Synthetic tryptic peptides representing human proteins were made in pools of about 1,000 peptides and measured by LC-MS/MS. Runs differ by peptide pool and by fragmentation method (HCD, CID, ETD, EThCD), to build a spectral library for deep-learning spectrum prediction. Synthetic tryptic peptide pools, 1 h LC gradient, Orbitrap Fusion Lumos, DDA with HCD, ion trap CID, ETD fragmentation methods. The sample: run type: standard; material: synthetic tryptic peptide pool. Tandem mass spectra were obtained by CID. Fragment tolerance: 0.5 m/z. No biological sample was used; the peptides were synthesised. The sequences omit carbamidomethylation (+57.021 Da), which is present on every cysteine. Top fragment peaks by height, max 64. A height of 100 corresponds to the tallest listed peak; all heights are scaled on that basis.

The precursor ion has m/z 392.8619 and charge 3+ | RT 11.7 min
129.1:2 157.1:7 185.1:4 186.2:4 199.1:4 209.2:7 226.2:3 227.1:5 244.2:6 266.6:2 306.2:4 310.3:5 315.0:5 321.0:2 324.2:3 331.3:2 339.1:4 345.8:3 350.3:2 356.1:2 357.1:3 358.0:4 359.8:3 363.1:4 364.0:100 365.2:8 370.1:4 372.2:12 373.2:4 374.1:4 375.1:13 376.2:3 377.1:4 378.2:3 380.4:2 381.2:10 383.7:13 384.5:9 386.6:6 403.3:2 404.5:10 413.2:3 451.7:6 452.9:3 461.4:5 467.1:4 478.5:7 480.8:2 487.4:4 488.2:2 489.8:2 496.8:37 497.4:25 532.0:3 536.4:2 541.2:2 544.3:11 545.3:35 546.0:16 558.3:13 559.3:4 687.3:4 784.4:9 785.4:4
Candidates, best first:
* SPAHPEADGAPK (very high)
Chemical formula: C50H77N15O18; Monoisotopic mass: 1175.5571 Da; Precursor error: +5.7 ppm; Share of listed intensity explained: 54%; Cleavages seen: 7 of 11; Observed mass: 1175.564 Da; Termini: one end was not made by the enzyme
Annotated peaks: 244.2 y2 | 372.2 y4 | 558.3 y6 | 687.3 y7 | 784.4 y8 | 496.8 y10++ | 545.3 y11++ | 364.0 y11+++ | 185.1 b2 | 227.1 y2-NH3 | 383.7 y8-H2O++ | 375.1 b4-H2O | 157.1 a2 | 373.2 y4 iso1 | 376.2 b4-H2O iso1 | 559.3 y6 iso1 | 785.4 y8 iso1